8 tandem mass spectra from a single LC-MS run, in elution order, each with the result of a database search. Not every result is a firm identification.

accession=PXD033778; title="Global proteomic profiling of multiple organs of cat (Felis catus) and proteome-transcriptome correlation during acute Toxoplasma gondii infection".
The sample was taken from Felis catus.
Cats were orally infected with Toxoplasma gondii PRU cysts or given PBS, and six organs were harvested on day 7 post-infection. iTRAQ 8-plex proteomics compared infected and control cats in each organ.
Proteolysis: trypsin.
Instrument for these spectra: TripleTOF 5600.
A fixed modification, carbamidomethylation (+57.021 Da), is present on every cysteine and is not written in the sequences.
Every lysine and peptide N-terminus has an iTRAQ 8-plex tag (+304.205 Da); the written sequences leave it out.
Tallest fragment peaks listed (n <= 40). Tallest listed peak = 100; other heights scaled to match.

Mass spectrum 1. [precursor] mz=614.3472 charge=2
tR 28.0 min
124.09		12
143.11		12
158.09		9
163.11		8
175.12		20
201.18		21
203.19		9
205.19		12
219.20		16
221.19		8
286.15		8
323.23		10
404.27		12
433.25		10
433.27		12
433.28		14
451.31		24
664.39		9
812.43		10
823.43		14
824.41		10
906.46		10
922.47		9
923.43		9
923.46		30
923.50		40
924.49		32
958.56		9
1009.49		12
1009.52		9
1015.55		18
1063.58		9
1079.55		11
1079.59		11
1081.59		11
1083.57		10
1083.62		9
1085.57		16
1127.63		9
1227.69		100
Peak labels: y1 = 175.12; y5 = 664.39; b1 = 433.27; b4 = 812.43; y2-NH3 = 286.15; precursor = 1227.69
Suggested sequence: QMFTIQR 90%
Mods: only the fixed ones; Monoisotopic mass: 1226.6748 Da; Intensity explained: 26%; Stretches of unproven order: F3-T4, I5-Q6

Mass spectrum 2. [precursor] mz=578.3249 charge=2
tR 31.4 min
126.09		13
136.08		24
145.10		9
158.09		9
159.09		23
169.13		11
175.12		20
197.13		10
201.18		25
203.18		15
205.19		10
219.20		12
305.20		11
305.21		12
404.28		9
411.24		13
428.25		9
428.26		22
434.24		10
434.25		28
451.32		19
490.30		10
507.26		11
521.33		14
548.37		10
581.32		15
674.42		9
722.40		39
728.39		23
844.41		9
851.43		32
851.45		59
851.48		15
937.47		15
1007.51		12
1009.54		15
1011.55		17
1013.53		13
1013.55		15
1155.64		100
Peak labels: y1 = 175.12; y4 = 428.26; y6 = 722.40; b1 = 434.25; b2 = 581.32; b3 = 728.39; y1-NH3 = 158.09; y4-NH3 = 411.24; precursor = 1155.64; intact tag = 305.21
Suggested sequence: EFFPVGR 90%
Mods: only the fixed ones; Monoisotopic mass: 1154.6391 Da; Intensity explained: 38%; Organism: Felis catus; Stretches of unproven order: P4-G6

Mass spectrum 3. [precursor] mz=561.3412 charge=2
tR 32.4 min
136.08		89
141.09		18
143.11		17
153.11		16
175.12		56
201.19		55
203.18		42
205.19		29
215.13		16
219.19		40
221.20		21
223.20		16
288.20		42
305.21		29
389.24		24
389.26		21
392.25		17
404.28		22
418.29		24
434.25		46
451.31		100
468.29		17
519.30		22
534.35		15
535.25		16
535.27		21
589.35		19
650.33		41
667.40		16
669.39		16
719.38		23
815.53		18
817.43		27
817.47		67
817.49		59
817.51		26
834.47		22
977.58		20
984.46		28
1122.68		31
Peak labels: y1 = 175.12; y2 = 288.20; y3 = 389.24; b1 = 392.25
Suggested sequence: SLLDTLR 40% / SLIDTLR 40% / SLLESLR 5%

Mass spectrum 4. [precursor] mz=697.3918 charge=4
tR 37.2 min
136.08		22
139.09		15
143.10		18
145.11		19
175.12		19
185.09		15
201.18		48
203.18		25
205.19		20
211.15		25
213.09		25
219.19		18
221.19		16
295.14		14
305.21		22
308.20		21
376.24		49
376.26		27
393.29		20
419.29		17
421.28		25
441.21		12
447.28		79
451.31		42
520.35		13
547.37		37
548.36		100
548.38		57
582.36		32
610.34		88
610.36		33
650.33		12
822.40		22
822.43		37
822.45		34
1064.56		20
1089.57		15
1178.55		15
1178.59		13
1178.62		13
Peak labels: y1 = 451.31; y2 = 548.38; b1 = 376.24; b2 = 447.28; b3 = 610.34; b5 = 822.43; b7 = 1064.56; b8 = 1178.59; a2 = 419.29; a3 = 582.36; internal PSQQ = 441.21; imm. Y = 136.08
Suggested sequence: AAYPDLENPPLIVTPSQQPK 90%
Mods: only the fixed ones; Monoisotopic mass: 2785.5476 Da; Intensity explained: 41%; Organism: Felis catus; Stretches of unproven order: P4-D5, L6-E7, P9-Q18

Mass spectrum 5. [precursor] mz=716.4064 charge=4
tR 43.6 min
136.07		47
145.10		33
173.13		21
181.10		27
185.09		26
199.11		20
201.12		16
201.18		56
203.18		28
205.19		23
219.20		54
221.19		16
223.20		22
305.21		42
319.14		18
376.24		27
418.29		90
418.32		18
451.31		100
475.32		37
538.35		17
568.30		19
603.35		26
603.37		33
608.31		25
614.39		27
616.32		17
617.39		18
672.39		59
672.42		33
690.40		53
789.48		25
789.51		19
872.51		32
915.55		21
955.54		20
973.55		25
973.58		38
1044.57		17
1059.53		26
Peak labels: y1 = 451.31; y2 = 614.39; y5 = 915.55; y6 = 1044.57; b1 = 418.29; b2 = 475.32; b3 = 603.37; b4 = 690.40; b5 = 789.48; b4-H2O = 672.39; b6-H2O = 872.51; b7-H2O = 973.58; internal PT-H2O = 181.10; internal PT = 199.11; imm. Y = 136.07
Suggested sequence: LGQSVTTIPTVGFNVETVTYK 90%
Mods: only the fixed ones; Monoisotopic mass: 2861.6000 Da; Intensity explained: 49%; Organism: Felis catus; Stretches of unproven order: T6-V15, T17-T19

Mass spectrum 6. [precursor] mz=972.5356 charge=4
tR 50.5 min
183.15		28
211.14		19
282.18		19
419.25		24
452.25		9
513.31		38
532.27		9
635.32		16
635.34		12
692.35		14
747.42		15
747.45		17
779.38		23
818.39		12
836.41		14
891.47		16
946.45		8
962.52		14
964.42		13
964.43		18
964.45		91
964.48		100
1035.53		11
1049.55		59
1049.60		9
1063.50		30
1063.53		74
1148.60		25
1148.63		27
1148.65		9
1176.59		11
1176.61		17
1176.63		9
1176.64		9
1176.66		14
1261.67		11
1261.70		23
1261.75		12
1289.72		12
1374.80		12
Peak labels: y5 = 513.31; y7 = 747.42; y9 = 891.47; y10 = 962.52; y11 = 1049.55; y12 = 1148.63; y13 = 1261.70; y14 = 1374.80; b1 = 419.25; b3 = 635.32; b4 = 692.35; b5 = 779.38; b6 = 836.41; b7 = 964.45; b8 = 1063.53; b9 = 1176.61; b10 = 1289.72; b6-H2O = 818.39; b7-H2O = 946.45; internal IP-CO = 183.15; internal IP = 211.14
Suggested sequence: NTDGSGQVIIPIATSPTISEVQLLVSAGSPHPAIGR 90%
Mods: only the fixed ones; Monoisotopic mass: 3886.1107 Da; Intensity explained: 61%; Organism: Felis catus; Stretches of unproven order: T2-D3, P11-Q22, G28-S29, P30-H31, P32-R36

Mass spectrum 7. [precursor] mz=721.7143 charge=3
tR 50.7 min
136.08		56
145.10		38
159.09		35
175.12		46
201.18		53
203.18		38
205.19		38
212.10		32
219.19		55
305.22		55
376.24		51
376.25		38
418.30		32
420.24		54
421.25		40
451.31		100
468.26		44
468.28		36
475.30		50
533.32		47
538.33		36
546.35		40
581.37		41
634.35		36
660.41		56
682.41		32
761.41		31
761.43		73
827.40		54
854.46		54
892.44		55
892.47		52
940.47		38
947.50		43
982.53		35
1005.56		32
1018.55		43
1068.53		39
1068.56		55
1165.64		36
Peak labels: y1 = 175.12; y3 = 421.25; y6 = 827.40; y7 = 940.47; y9 = 1068.56; b1 = 468.28; b2 = 581.37; b3 = 682.41; b5 = 854.46; b6 = 982.53; imm. Y = 136.08; intact tag = 305.22
Suggested sequence: YITGDQLGALYQDFVR 99%
Mods: only the fixed ones; Monoisotopic mass: 2162.1315 Da; Intensity explained: 30%; Organism: Felis catus; Stretches of unproven order: G4-D5, G8-A9, Y11-D13, F14-V15

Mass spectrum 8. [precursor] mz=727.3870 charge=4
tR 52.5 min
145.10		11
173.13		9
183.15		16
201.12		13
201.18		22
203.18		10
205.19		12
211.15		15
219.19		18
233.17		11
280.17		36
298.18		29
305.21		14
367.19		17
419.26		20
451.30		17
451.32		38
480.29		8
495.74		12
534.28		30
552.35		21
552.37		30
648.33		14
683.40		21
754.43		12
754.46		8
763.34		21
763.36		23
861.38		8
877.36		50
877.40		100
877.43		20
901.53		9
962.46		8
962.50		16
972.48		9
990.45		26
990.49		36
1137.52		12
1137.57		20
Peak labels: y1 = 451.32; y2 = 552.37; y3 = 683.40; y4 = 754.43; y5 = 901.53; b1 = 419.26; b6-NH3 = 972.48; intact tag = 305.21
Suggested sequence: NNNDNIFLSPLSISTAFAMTK 90%
Mods: only the fixed ones; Monoisotopic mass: 2905.5469 Da; Intensity explained: 19%; Organism: Bos taurus; Stretches of unproven order: N2-A16